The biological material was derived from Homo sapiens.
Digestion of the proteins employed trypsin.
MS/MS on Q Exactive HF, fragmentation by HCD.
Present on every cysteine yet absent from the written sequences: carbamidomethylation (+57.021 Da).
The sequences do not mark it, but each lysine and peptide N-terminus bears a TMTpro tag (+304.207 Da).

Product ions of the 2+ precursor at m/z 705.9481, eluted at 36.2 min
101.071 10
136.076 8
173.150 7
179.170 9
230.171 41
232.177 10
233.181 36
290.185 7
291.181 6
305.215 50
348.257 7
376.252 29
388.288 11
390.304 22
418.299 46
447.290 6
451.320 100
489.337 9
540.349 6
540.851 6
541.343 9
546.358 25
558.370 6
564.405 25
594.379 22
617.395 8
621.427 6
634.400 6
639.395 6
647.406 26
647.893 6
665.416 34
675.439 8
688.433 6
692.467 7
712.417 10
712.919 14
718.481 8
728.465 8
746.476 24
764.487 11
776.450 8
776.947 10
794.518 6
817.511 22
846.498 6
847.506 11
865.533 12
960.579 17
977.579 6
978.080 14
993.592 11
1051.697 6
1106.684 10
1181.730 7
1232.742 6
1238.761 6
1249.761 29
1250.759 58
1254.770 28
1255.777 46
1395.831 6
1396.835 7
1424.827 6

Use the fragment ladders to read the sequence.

The neutral mass is 1409.882 Da for the 2+ precursor at m/z 705.9481.

Reading the y ions from the C-terminus, with water plus a proton (19.018) as the start:
y1 451.320: +432.302 = K(+304.21)
y2 594.379: +143.059 = E(+14.02)
y3 665.416: +71.037 = A
y4 764.487: +99.071 = V
y5 865.533: +101.046 = T
y6 993.592: +128.059 = Q
Delta mass, final y ion to intact peptide (MH+): 417.30 = L/I with the terminal +304.21

b series | from N-terminus | start H+ (1.007):
b1 418.299: +417.292 = L/I with the terminal +304.21
b2 546.358: +128.059 = Q
b3 647.406: +101.048 = T
b4 746.476: +99.070 = V
b5 817.511: +71.035 = A
b6 960.579: +143.068 = E(+14.02)
From the final b ion to the whole peptide (MH+ minus water): 432.30 = K(+304.21)

The match is the peptide LQTVAE(+14.02)K. Its calculated mass is 1409.874 Da. The ladders do not distinguish L from I.

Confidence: 90%
Fragment matches: 101.071 -> imm Q, 305.215 -> intact tag, 390.304 -> a1, 418.299 -> b1, 451.320 -> y1, 546.358 -> b2, 594.379 -> y2, 647.406 -> b3, 665.416 -> y3, 718.481 -> a4, 728.465 -> b4-H2O, 746.476 -> b4, 764.487 -> y4, 817.511 -> b5, 865.533 -> y5, 960.579 -> b6, 993.592 -> y6